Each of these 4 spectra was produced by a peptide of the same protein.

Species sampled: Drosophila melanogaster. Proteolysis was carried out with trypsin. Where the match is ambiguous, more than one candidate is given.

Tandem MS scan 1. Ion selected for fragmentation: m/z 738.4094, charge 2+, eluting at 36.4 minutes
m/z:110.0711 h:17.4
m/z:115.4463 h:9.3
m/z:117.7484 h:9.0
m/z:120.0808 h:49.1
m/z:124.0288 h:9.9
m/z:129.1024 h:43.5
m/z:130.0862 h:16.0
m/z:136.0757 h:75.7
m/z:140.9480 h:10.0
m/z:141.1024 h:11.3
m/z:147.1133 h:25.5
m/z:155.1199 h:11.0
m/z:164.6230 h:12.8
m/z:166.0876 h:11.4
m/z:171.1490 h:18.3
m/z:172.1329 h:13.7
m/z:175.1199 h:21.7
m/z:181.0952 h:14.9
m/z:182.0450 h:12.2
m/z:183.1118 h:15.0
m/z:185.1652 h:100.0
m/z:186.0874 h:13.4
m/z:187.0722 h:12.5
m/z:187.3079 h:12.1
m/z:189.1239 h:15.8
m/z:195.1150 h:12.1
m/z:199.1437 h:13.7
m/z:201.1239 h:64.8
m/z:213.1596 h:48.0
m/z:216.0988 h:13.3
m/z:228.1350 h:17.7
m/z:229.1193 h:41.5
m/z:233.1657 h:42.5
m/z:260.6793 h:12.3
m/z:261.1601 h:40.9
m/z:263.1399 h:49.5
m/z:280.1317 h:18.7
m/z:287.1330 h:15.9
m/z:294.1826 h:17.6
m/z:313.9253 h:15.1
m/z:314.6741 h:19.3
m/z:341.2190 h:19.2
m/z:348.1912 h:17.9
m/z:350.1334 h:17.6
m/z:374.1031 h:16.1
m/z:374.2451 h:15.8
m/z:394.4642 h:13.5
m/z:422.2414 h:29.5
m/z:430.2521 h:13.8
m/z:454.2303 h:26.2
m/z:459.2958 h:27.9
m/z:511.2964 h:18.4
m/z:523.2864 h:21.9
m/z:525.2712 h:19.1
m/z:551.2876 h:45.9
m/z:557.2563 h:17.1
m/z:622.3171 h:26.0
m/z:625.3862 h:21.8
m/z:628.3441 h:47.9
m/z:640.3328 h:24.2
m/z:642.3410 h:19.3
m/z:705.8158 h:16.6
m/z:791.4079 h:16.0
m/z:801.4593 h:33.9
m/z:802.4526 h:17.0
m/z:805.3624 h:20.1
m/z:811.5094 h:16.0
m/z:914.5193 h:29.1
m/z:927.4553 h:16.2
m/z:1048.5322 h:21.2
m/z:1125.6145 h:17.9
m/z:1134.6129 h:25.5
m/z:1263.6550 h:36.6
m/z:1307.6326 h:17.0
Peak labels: 147.1133 = y1 | 459.2958 = y4 | 801.4593 = y7 | 914.5193 = y8 | 1134.6129 = y10 | 1263.6550 = y11 | 213.1596 = b2 | 129.1024 = y1-H2O | 130.0862 = y1-NH3 | 185.1652 = a2 | 350.1334 = int(EGY) | 136.0757 = immonium Y
ID: LVEGYLNEVAQIK
Reliability: 99%
Close rivals: nothing close

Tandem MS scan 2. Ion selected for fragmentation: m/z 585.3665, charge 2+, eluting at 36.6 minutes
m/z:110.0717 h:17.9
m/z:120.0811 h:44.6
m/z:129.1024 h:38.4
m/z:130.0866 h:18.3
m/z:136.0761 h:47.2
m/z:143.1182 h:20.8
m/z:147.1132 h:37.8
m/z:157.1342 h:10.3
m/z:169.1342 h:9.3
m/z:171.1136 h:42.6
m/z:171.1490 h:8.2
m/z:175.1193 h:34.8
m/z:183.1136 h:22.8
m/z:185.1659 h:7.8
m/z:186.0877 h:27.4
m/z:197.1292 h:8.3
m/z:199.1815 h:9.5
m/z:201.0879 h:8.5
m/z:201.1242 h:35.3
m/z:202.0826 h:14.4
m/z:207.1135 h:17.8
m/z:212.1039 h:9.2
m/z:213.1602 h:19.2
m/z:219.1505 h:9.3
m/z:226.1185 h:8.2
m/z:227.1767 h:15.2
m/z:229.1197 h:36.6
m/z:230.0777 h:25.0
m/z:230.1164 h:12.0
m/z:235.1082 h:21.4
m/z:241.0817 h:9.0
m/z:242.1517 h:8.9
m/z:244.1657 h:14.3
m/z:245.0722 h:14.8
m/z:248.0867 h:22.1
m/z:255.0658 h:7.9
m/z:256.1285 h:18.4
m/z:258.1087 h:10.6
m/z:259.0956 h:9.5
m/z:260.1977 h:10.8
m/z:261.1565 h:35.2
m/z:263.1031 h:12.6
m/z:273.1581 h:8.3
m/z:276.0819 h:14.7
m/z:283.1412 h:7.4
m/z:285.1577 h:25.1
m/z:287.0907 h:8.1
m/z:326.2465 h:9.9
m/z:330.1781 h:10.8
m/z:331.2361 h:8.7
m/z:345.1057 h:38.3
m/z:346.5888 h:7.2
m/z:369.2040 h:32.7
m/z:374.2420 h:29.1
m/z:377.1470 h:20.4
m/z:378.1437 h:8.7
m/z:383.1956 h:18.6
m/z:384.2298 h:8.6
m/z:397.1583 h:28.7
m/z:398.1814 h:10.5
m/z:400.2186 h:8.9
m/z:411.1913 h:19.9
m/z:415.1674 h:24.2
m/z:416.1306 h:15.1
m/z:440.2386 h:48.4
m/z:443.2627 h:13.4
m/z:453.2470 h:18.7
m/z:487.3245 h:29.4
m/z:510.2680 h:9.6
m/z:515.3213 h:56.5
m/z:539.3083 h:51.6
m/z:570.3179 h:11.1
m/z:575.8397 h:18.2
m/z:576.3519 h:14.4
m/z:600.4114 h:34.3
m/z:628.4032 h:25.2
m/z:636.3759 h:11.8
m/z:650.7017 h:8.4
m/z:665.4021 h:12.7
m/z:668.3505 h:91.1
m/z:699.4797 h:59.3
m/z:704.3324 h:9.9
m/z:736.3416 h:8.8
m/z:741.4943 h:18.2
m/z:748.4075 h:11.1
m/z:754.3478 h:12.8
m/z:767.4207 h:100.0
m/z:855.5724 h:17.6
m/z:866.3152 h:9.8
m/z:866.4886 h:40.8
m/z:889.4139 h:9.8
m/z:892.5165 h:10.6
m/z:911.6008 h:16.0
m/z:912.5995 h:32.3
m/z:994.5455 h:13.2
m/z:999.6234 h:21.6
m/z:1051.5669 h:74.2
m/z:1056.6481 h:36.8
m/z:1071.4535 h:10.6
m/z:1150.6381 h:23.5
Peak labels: 147.1132 = y1 | 261.1565 = y2 | 374.2420 = y3 | 487.3245 = y4 | 600.4114 = y5 | 699.4797 = y6 | 855.5724 = y8 | 912.5995 = y9 | 999.6234 = y10 | 1056.6481 = y11 | 171.1136 = b2 | 129.1024 = y1-H2O | 130.0866 = y1-NH3 | 453.2470 = b6-H2O | 665.4021 = b8-H2O | 143.1182 = a2 | 202.0826 = int(GSG) | 326.2465 = int(VLL)
ID: LGSGGVVLLLNK
Reliability: 99%
Close rivals: nothing close

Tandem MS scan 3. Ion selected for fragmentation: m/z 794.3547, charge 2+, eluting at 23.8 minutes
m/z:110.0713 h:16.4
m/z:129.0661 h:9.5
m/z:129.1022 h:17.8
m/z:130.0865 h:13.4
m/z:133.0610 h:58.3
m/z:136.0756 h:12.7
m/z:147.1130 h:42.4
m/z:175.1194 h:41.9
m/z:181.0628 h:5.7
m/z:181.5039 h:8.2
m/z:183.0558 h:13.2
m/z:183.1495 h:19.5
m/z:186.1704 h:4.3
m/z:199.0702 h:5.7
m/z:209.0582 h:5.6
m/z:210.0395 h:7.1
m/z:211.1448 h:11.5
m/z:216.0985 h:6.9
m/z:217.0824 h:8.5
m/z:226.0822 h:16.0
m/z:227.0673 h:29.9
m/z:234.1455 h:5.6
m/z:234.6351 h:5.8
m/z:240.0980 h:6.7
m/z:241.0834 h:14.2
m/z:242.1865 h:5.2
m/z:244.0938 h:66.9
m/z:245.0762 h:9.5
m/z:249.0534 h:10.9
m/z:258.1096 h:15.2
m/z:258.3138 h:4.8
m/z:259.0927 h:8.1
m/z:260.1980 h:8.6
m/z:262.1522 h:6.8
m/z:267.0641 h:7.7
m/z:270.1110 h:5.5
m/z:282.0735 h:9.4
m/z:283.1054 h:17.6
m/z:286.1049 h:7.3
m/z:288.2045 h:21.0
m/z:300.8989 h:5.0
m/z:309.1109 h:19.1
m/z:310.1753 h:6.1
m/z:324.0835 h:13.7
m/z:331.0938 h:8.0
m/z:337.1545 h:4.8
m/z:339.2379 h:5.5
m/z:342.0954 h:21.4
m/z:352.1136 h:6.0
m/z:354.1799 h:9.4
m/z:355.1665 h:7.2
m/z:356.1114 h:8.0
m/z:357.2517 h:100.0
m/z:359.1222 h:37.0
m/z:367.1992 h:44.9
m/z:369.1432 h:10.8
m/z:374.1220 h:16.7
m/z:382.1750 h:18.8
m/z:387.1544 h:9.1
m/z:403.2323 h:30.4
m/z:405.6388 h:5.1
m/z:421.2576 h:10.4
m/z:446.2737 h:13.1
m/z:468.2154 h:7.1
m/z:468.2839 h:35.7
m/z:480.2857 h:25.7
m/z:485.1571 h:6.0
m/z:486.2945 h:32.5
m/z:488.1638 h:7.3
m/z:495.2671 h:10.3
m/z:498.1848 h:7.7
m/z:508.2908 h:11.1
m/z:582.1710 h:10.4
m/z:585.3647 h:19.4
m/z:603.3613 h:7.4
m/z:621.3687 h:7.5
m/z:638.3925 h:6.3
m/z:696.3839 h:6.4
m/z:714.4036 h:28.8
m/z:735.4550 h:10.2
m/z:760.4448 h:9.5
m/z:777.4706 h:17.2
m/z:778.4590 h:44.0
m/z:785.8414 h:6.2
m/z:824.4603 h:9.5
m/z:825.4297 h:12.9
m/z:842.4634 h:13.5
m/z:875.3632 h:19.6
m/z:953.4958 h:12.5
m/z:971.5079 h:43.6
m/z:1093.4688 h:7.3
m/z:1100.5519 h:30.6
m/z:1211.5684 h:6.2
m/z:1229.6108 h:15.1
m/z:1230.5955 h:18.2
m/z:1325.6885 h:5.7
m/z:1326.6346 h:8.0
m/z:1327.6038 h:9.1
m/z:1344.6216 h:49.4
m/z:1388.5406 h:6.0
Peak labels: 147.1130 = y1 | 260.1980 = y2 | 357.2517 = y3 | 486.2945 = y4 | 585.3647 = y5 | 714.4036 = y6 | 842.4634 = y7 | 971.5079 = y8 | 1100.5519 = y9 | 1344.6216 = y11 | 244.0938 = b2 | 359.1222 = b3 | 488.1638 = b4 | 129.1022 = y1-H2O | 130.0865 = y1-NH3 | 242.1865 = y2-H2O | 339.2379 = y3-H2O | 468.2839 = y4-H2O | 824.4603 = y7-H2O | 953.4958 = y8-H2O | 1327.6038 = y11-NH3 | 226.0822 = b2-H2O | 227.0673 = b2-NH3 | 342.0954 = b3-NH3 | 216.0985 = a2 | 785.8414 = p-NH3 2+ | 183.1495 = int(PI-CO) | 211.1448 = int(PI) | 217.0824 = int(DE-CO) | 240.0980 = int(EQ-H2O) | 241.0834 = int(EE-H2O) | 245.0762 = int(DE) | 258.1096 = int(EQ) | 259.0927 = int(EE) | 356.1114 = int(DEE-H2O) | 369.1432 = int(EEQ-H2O) | 374.1220 = int(DEE) | 387.1544 = int(EEQ)
ID: DQDEEEQEVEPIK
Reliability: 99%
Close rivals: nothing close

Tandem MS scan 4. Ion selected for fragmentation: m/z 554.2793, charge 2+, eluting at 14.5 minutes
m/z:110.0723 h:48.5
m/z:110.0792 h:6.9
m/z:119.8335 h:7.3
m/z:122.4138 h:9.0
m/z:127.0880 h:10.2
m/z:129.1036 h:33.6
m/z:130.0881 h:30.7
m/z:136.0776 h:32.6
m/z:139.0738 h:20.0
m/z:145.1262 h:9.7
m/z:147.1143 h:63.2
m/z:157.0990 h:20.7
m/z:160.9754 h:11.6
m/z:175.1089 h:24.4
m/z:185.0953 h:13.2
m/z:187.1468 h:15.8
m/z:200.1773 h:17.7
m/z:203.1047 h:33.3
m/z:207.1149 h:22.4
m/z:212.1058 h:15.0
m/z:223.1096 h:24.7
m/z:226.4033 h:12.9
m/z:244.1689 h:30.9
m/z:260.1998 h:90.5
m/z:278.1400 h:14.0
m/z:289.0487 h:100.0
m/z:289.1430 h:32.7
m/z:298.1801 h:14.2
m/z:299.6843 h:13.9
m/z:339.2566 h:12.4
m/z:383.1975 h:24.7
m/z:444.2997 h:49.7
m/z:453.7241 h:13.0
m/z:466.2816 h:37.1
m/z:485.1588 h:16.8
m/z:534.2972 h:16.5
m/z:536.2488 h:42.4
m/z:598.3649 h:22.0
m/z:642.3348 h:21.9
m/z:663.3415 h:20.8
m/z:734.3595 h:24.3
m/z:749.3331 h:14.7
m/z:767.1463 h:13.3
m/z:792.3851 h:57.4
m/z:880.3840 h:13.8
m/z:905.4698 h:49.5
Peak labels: 147.1143 = y1 | 534.2972 = y5 | 663.3415 = y6 | 792.3851 = y7 | 905.4698 = y8 | 203.1047 = b2 | 129.1036 = y1-H2O | 130.0881 = y1-NH3 | 185.0953 = b2-H2O | 298.1801 = b3-H2O | 175.1089 = a2
ID: TTIEETSAQK
Reliability: 99%
Close rivals: nothing close

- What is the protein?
  rRNA biogenesis protein RRP5 (Rrp5, Q9VC94).

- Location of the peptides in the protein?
  DQDEEEQEVEPIK (341-353), LGSGGVVLLLNK (366-377), LVEGYLNEVAQIK (786-798), TTIEETSAQK (1004-1013).

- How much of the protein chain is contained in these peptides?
  Out of 1430 residues, 48; that is 3%.